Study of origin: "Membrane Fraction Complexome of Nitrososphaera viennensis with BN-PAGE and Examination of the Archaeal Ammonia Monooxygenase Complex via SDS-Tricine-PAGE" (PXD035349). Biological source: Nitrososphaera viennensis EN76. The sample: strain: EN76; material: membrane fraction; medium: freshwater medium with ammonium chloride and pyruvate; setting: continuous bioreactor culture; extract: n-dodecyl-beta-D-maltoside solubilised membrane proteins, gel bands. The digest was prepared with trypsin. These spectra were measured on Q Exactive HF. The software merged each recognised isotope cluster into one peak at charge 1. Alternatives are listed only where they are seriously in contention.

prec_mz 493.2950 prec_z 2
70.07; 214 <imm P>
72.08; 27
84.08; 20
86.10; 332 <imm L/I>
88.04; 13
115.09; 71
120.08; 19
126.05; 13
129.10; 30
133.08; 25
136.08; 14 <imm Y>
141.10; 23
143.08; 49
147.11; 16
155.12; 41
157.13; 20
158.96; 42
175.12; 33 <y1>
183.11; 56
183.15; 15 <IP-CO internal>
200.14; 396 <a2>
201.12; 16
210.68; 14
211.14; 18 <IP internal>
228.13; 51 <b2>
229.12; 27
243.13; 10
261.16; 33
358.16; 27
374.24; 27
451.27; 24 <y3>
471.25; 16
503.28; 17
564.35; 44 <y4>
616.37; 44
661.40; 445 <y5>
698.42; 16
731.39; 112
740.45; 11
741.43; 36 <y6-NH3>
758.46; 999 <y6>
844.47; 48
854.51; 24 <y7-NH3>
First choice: NIPPLYIR
Probability correct: 0.99
Modifications: none | Monoisotopic mass: 984.5757 Da | Explained intensity: 75% | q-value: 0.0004 | From protein: ABC uptake transporter, permease protein (NVIE_024170, A0A060HU95) | Location: 164-171 | Observed mass: 984.575 Da | Order not shown by the fragments: N1-I2, Y6-I7